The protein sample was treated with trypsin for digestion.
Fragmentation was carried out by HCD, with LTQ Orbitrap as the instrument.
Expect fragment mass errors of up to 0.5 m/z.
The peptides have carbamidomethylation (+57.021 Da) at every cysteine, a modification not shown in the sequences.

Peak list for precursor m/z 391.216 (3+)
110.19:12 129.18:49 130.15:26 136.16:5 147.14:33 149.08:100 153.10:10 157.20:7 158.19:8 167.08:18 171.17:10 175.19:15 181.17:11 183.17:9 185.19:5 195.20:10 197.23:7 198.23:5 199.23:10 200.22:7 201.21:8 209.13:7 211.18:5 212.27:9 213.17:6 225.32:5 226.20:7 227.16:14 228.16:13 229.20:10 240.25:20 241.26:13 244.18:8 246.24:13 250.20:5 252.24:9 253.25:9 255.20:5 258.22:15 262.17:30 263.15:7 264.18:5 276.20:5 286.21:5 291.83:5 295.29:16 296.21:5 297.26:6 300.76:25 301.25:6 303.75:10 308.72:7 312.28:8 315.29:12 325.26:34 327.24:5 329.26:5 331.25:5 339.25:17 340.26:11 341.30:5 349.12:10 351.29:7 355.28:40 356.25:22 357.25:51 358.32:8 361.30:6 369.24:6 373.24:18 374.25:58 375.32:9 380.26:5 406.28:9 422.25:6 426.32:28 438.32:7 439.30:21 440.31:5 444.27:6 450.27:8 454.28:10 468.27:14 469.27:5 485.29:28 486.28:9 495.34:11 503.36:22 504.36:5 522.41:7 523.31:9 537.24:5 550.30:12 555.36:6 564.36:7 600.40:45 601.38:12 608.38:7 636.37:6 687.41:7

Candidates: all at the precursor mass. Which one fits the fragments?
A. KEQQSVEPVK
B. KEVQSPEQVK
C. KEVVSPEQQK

The answer is B.

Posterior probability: 99%
Peak annotations:
129.18: y1-H2O
147.14: y1
246.24: y2
258.22: b2
300.76: y5++
329.26: a3
339.25: b3-H2O
357.25: b3
358.32: b3 iso1
374.25: y3
375.32: y3 iso1
468.27: b4-NH3
469.27: b4-NH3 iso1
485.29: b4
503.36: y4
504.36: y4 iso1
600.40: y5
601.38: y5 iso1
687.41: y6